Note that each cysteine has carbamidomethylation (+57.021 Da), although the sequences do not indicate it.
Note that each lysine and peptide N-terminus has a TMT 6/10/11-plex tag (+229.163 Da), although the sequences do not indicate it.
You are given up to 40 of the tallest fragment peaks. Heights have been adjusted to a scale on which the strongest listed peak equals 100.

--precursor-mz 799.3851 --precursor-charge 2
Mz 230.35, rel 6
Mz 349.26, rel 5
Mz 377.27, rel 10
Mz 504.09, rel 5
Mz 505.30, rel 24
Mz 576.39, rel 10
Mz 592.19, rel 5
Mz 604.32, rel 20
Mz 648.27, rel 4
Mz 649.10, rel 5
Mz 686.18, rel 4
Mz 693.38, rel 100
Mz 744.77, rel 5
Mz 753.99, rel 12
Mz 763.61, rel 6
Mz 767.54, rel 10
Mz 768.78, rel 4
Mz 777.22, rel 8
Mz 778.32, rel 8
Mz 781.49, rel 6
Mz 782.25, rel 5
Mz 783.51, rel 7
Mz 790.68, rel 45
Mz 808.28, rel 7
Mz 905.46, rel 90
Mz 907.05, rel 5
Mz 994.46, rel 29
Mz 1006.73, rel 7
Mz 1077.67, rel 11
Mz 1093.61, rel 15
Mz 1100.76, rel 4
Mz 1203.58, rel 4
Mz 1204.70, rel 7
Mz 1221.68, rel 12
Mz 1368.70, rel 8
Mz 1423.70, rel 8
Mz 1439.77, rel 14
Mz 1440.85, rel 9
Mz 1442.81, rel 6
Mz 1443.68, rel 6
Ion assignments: y5 = 592.19, y6 +T = 693.38, y7 +D = 808.28, y8 +W = 994.46, y9 +V = 1093.61, y10 +Q = 1221.68, b1 +F = 377.27, b2 +Q = 505.30, b3 +V = 604.32, b5 +WD = 905.46, b6 +T = 1006.73, b7 +A = 1077.67, b10 +GCE = 1423.70, y4-NH3 = 504.09, y10-H2O = 1203.58, y10-NH3 = 1204.70, a1 = 349.26, a3 = 576.39, prec-H2O^2+ = 790.68
First choice: FQVWDTAGCER
Posterior probability: 0.99
Alternatives: none found
Monoisotopic mass: 1596.7558 Da
Intensity explained: 74%
Cleavages seen: 8 of 10
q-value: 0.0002
Measured neutral mass: 1596.756 Da

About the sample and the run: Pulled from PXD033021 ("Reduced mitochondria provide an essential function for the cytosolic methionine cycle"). Origin (species): Paratrimastix pyriformis. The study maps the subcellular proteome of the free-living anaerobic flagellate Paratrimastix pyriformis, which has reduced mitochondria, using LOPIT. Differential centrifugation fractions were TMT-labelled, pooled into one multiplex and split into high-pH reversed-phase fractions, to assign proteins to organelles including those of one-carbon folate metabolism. Experimental condition: material: cells; tmt channels: differential centrifugation subcellular fractions (LOPIT). Proteolysis: trypsin. The fragmentation method was CID, and the measurements were made on Orbitrap Fusion. Fragment m/z values are accurate only to about 0.5.